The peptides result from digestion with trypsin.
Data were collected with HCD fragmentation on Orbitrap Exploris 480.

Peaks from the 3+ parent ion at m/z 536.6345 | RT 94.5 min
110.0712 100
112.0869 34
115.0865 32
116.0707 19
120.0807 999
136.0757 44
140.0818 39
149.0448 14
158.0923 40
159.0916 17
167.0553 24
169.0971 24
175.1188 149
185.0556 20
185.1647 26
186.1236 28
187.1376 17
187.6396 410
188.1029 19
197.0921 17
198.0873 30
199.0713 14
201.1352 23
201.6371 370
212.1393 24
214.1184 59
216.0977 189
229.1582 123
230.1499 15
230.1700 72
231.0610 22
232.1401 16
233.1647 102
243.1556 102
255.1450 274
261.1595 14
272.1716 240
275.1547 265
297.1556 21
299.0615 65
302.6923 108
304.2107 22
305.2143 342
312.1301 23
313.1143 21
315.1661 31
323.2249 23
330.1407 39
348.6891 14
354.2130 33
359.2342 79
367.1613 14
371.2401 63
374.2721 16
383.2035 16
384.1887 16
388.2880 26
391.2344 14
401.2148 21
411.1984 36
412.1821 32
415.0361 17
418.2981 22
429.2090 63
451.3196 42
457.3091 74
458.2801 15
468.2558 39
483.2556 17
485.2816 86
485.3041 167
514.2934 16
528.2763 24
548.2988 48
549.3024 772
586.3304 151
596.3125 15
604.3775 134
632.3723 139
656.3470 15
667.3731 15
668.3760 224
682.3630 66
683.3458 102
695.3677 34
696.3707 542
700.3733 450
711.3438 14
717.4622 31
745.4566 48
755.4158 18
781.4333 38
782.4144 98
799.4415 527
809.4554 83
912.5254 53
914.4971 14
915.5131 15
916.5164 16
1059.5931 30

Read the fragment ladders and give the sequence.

The neutral mass calculated from the precursor m/z 536.6345 and charge 3+ is 1606.882 Da.

y-ion ladder, read starting at the C-terminus, from H2O plus a proton (19.018):
y1 175.1188: +156.1010 = R
y2 272.1716: +97.0528 = P
y3 371.2401: +99.0685 = V
y4 485.2816: +114.0415 = N
y5 586.3304: +101.0488 = T
y6 700.3733: +114.0429 = N
y7 799.4415: +99.0682 = V
y8 912.5254: +113.0839 = L/I
y9 1059.5931: +147.0677 = F
Spacing between the final y ion and MH+: 548.30 = maybe D + E, or M(+15.99) + P, after taking off the terminal +304.21; order not shown

Here is the b series, read from the N-terminus and starting from a proton (1.007):
b2 549.3024: +548.2951 = maybe D + E, or M(+15.99) + P, after taking off the terminal +304.21; order not shown
b3 696.3707: +147.0683 = F
b4 809.4554: +113.0847 = L/I

The steps fix [548.2951]FLVNTNVPR, where a mass stands for residues that they leave open. L stands for leucine or isoleucine, which have the same mass.

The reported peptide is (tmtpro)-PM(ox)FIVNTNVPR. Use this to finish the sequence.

(tmtpro)-PM(ox) accounts for the 548.2951 gap (calc. 548.295).
Its calculated mass is 1606.883 Da, and the precursor gives 1606.882.

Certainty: high, 99%
Fragment ions: 175.1188 = y1, 272.1716 = y2, 371.2401 = y3, 186.1236 = y3^2, 485.2816 = y4, 586.3304 = y5, 700.3733 = y6, 799.4415 = y7, 912.5254 = y8, 1059.5931 = y9, 549.3024 = b2, 696.3707 = b3, 809.4554 = b4, 158.0923 = y1-NH3, 255.1450 = y2-NH3, 354.2130 = y3-NH3, 468.2558 = y4-NH3, 682.3630 = y6-H2O, 683.3458 = y6-NH3, 781.4333 = y7-H2O, 782.4144 = y7-NH3, 485.3041 = b2-CH4SO, 632.3723 = b3-CH4SO, 745.4566 = b4-CH4SO, 374.2721 = a1, 668.3760 = a3, 188.1029 = int. NT-CO, 198.0873 = int. NT-H2O, 214.1184 = int. VN, 216.0977 = int. NT, 233.1647 = int. FI-CO, 261.1595 = int. FI, 297.1556 = int. VNT-H2O, 312.1301 = int. NTN-H2O, 315.1661 = int. VNT, 330.1407 = int. NTN, 429.2090 = int. VNTN, 112.0869 = imm. R-NH3, 120.0807 = imm. F, 305.2143 = whole tag